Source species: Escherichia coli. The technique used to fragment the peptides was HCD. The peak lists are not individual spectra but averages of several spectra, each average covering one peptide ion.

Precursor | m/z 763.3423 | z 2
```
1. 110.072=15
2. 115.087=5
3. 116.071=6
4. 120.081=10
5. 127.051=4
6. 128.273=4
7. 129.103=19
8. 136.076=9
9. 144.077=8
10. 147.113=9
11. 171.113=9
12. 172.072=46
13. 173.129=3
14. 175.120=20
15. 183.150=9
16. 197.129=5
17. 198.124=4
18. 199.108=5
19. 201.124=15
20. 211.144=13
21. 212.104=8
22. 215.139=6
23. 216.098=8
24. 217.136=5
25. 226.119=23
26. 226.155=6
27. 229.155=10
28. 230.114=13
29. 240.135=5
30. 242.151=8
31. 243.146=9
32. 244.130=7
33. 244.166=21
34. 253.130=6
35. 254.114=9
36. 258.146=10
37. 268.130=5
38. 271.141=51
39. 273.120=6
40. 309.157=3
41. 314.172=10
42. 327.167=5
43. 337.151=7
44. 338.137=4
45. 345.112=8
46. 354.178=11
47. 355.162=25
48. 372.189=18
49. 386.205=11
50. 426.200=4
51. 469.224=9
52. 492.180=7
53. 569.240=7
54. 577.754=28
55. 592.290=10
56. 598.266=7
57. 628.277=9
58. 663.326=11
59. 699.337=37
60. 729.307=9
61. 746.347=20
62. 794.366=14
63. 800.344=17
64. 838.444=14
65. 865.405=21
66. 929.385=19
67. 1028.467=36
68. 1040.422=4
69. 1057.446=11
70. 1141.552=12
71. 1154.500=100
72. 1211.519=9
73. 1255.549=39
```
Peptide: NGVTPQEAMEYMR
Confidence: 0.99
Calculated mass: 1524.6701 Da
Bond coverage: 8 of 12
From protein: GMP/IMP nucleotidase YrfG (yrfG, P64636)
Residues: 43-55
Protein's organism: Escherichia coli
Order not shown by the fragments: N1-G2, P5-Q6, E10-M12
Annotation:
136.076: immonium Y
144.077: a2
171.113: int. TP-CO
172.072: b2
173.129: int. VT-CO
175.120: y1
198.124: int. PQ-CO
199.108: int. TP
201.124: int. VT
226.119: int. PQ
240.135: int. GVT-H2O
243.146: a3
253.130: b3-H2O
254.114: b3-NH3
258.146: int. GVT
271.141: b3
309.157: int. TPQ-H2O
327.167: int. TPQ
354.178: b4-H2O
355.162: b4-NH3
372.189: b4
426.200: int. PQEA
569.240: y9-NH3^2
577.754: y9^2
598.266: y4
628.277: y10^2
729.307: y5
800.344: y6
929.385: y7
1154.500: y9
1255.549: y10